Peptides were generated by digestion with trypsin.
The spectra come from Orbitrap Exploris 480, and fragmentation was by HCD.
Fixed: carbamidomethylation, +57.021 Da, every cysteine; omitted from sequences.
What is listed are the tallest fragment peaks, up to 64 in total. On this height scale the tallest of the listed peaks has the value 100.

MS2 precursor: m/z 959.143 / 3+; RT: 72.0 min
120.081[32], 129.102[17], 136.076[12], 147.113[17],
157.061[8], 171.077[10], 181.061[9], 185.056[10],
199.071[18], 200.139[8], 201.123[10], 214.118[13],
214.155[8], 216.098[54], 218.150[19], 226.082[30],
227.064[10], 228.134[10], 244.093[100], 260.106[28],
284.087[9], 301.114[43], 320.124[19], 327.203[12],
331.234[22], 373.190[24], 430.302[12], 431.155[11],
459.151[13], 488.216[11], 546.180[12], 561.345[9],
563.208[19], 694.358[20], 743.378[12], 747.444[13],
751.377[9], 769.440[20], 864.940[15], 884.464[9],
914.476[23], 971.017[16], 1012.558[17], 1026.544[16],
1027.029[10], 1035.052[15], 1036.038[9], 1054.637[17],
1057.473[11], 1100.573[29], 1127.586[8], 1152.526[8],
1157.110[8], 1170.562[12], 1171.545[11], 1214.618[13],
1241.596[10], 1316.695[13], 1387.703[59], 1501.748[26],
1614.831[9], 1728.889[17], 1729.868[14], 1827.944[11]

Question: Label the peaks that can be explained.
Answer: y1 +K at 147.113 | y2 +A at 218.150 | y3 +L at 331.234 | y4 +V at 430.302 | y5 +M at 561.345 | y7 +HA at 769.440 | y8 +D at 884.464 | y9 +K at 1012.558 | y10 +D at 1127.586 | y12 +PY at 1387.703 | y12(2+) at 694.358 | y13 +N at 1501.748 | y13(2+) at 751.377 | y14 +L at 1614.831 | y15(2+) +N at 864.940 | y20(2+) at 1157.110 | y21(2+) +D at 1214.618 | b2 +NE at 244.093 | b3 +G at 301.114 | b5 +FD at 563.208 | y1-H2O at 129.102 | y2-H2O at 200.139 | y2-NH3 at 201.123 | b2-H2O at 226.082 | b2-NH3 at 227.064 | b3-NH3 at 284.087 | b4-NH3 at 431.155 | b5-NH3 at 546.180 | a2 at 216.098 | int. IN at 228.134 | int. MQ at 260.106 | int. GFD at 320.124 | int. MQI at 373.190 | imm. F at 120.081 | imm. Y at 136.076

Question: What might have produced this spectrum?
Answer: NEGFDVMQIINLNPYDKDHAMVLAK 0.99

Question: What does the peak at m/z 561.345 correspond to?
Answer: The identity of the m/z 561.345 peak is y5: the last 5 residues (MVLAK), charge 1+.

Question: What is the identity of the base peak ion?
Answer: m/z 244.093 represents b2, namely the first 2 residues (NE), charge 1+.